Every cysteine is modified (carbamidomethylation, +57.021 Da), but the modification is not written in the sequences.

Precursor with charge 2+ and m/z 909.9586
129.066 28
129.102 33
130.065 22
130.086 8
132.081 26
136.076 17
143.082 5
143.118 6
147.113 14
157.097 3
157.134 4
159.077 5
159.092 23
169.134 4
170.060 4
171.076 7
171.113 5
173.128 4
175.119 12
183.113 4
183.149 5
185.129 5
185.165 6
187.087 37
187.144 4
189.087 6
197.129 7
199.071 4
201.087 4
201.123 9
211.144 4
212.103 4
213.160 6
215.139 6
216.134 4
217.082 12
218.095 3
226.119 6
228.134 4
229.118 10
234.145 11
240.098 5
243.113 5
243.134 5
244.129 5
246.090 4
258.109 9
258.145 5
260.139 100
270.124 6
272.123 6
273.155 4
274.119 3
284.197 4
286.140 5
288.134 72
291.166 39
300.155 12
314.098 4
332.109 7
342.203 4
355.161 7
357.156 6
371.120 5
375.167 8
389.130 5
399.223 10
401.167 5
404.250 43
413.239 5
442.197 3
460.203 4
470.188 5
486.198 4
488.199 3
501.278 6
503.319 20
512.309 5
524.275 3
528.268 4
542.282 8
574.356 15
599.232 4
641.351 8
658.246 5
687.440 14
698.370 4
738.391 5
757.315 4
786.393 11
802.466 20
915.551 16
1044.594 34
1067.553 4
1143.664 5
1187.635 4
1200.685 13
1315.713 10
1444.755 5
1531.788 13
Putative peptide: TWSEDGVEIDLAVIGSK
Confidence: almost certain, 99%
Other contenders: n/a
Chemical formula: C80H127N19O29
Backbone bonds with an ion: 15 of 16
Source protein: ATP synthase gamma chain (atpG, B6EHG5)
Measured neutral mass: 1817.903 Da
Order not fixed by the main ion series: T1-W2
Identified fragments: 147.113 = y1, 234.145 = y2, 291.166 = y3, 404.250 = y4, 503.319 = y5, 574.356 = y6, 687.440 = y7, 802.466 = y8, 915.551 = y9, 1044.594 = y10, 1143.664 = y11, 1200.685 = y12, 1315.713 = y13, 1444.755 = y14, 1531.788 = y15, 288.134 = b2, 375.167 = b3, 129.102 = y1-H2O, 130.086 = y1-NH3, 216.134 = y2-H2O, 273.155 = y3-H2O, 270.124 = b2-H2O, 357.156 = b3-H2O, 486.198 = b4-H2O, 658.246 = b6-H2O, 757.315 = b7-H2O, 260.139 = a2, 143.118 = internal AV-CO, 157.097 = internal GV, 157.134 = internal LA-CO, 171.113 = internal AV, 185.129 = internal LA, 185.165 = internal VI-CO, 189.087 = internal SE-CO, 199.071 = internal SE-H2O, 201.123 = internal VE-CO, 213.160 = internal VI, 215.139 = internal EI-CO, 217.082 = internal SE, 229.118 = internal VE, 243.134 = internal EI, 258.145 = internal IGS, 272.123 = internal DGV, 274.119 = internal WS, 284.197 = internal LAV, 286.140 = internal GVE, 300.155 = internal DLA, 314.098 = internal SED-H2O, 332.109 = internal SED, 342.203 = internal VEI, 389.130 = internal SEDG, 399.223 = internal GVEI, 401.167 = internal EDGV, 413.239 = internal IDLA, 159.092 = imm. W

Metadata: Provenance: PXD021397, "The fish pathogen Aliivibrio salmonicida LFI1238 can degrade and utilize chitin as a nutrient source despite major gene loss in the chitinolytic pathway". Sample origin: Aliivibrio salmonicida LFI1238. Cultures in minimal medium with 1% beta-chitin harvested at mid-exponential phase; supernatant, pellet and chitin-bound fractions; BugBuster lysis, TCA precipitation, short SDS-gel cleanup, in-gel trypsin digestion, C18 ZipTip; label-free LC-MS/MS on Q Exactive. The peptides result from digestion with trypsin. Instrument = Q Exactive; fragmentation = HCD.